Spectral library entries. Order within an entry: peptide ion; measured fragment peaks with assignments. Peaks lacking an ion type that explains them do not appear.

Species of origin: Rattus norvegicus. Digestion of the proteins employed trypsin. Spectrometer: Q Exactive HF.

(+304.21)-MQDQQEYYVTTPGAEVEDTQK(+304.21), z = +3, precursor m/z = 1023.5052
136.076 47 imm(Y)
155.081 3 internal PG
226.118 4 internal PGA
258.108 8 internal QE
299.139 4 internal YY-CO
327.135 4 internal YY
355.162 11 internal PGAE
436.254 9 b1
451.320 16 y1
454.229 5 internal PGAEV
564.313 13 b2
579.378 9 y2
679.341 20 b3
680.426 18 y3
795.453 14 y4
807.398 31 b4
918.430 4 b5-NH3
924.496 18 y5
935.457 36 b5
1036.505 4 a6
1047.474 9 b6-NH3
1064.499 100 b6
1152.606 6 y7
1199.568 4 a7
1227.563 41 b7
1280.665 4 y9
1359.704 4 y10-H2O
1377.718 55 y10
1390.626 15 b8
1478.766 6 y11
1489.695 7 b9
1579.813 3 y12
1673.779 3 b11-H2O
Confidence: near certain, 99%

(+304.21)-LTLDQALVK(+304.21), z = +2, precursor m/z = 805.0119
305.214 50 tag ion
390.304 38 a1
418.298 100 b1
451.320 75 y1
519.346 38 b2
550.388 28 y2
632.430 15 b3
663.473 19 y3
734.510 15 y4
747.457 53 b4
862.568 21 y5
875.517 29 b5
946.553 48 b6
977.596 16 y6
1059.638 43 b7
1158.712 26 b8
Confidence: near certain, 99%